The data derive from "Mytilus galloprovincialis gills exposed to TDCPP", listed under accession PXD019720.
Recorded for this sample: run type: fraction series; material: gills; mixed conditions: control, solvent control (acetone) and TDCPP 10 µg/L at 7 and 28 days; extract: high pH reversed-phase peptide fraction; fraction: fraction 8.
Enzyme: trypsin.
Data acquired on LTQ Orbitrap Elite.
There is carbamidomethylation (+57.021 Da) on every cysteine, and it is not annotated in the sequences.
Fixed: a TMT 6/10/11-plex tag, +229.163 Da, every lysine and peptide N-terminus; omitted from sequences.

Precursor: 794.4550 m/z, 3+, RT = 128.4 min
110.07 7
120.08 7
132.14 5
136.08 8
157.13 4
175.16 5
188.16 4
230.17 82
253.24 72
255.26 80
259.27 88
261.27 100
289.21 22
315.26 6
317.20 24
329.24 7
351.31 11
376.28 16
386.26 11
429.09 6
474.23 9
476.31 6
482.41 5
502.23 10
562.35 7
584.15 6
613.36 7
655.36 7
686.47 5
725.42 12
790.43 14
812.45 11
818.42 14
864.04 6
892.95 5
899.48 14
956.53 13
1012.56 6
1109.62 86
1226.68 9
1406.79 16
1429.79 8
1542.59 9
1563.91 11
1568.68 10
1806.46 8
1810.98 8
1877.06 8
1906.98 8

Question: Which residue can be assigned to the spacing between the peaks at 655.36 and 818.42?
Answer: The spacing of 163.06 matches tyrosine (Y), whose residue mass is 163.06.

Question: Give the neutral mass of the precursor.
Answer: A neutral mass of 2380.343 Da follows from (m/z − 1.00728) × 3.

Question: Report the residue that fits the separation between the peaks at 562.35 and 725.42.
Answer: The two peaks differ by 163.07; this matches tyrosine (Y), residue mass 163.06.

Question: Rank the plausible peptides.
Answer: SPPSGYPKPISSYWK
Estimated confidence: firm, 99%

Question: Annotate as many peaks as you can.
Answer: {"y1 +K": 376.28, "y2 +W": 562.35, "y3 +Y": 725.42, "y4 +S": 812.45, "y5 +S": 899.48, "y6 +I": 1012.56, "y7 +P": 1109.62, "b1 +S": 317.20, "b5": 655.36, "b6 +Y": 818.42, "a1": 289.21, "a2": 386.26, "a6": 790.43, "internal-PPSGY": 502.23, "imm(Y)": 136.08, "tag ion": 230.17}

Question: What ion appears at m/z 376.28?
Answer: What appears at m/z 376.28 is y1, namely the last residue (K), charge 1+.

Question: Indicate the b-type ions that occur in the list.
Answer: b1, b5 and b6.